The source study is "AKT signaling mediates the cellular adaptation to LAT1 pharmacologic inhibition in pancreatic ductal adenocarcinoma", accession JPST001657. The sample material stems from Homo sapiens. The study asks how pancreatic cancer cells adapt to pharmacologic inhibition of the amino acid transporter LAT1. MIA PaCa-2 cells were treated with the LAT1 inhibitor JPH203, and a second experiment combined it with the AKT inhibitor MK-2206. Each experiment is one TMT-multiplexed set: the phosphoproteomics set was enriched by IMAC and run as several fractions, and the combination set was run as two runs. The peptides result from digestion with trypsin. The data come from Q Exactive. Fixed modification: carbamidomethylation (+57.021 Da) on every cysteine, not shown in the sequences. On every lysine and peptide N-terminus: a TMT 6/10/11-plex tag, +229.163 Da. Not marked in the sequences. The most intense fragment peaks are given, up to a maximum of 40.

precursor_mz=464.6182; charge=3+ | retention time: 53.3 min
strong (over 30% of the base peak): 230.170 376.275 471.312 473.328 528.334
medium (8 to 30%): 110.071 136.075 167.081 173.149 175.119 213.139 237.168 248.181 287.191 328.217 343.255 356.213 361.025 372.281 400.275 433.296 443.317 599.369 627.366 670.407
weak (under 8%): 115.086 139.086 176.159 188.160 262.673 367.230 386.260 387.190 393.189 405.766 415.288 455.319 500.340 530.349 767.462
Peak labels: 376.275 = y1 +K, 433.296 = y2 +G, 530.349 = y3 +P, 599.369 = y4 +S[Dehydrated], 670.407 = y5 +A, 767.462 = y6 +P, 287.191 = b1 +G, 400.275 = b2 +L, 471.312 = b3 +A, 528.334 = b4 +G, 415.288 = y2-H2O, 372.281 = a2, 443.317 = a3, 500.340 = a4, 139.086 = S[Dehydrated]P-CO internal, 167.081 = S[Dehydrated]P internal, 230.170 = cleaved tag
Match: GLAGPPAS[Dehydrated]PGK
Posterior probability: 90%
Lower-ranked matches: none close
Error: -0.8 ppm
Bonds covered: 10 of 10
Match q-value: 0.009
From protein: NHS-like protein 3 (NHSL3, Q9P206)
Species: Homo sapiens
Observed mass: 1390.833 Da